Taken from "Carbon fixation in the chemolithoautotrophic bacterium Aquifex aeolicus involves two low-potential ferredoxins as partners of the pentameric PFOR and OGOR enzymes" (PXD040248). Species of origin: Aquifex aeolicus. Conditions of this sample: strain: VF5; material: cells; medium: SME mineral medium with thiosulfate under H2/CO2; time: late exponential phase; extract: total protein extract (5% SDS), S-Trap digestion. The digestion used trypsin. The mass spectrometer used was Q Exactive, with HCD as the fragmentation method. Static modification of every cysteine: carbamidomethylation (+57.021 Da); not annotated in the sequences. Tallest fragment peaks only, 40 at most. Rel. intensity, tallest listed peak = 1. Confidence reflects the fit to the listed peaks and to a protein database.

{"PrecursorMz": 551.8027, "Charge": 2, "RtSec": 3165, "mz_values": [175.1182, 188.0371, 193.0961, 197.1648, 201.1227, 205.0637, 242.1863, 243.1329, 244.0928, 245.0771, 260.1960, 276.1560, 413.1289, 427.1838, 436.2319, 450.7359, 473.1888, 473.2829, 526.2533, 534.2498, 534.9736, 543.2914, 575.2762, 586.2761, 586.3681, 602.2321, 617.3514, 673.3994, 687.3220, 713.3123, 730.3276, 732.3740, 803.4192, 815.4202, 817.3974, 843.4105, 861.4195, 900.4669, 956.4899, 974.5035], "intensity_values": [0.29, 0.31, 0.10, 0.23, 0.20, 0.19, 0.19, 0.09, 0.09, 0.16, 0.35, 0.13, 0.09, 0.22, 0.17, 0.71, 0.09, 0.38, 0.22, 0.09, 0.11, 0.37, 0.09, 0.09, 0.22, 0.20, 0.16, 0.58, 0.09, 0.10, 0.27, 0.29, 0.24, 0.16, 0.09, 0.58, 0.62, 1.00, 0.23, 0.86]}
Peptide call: KLEDDEIIK, almost certain
Mods: none
Molecular formula: C48H83N11O18
Calculated monoisotopic mass: 1101.5918 Da
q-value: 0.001
Cleavage: one end was not made by the enzyme
Assignments:
260.20	y2
617.35	y5
732.37	y6
861.42	y7
974.50	y8
242.19	b2
730.33	b6
843.41	b7
956.49	b8
543.29	prec-NH3++
473.19	LEDD internal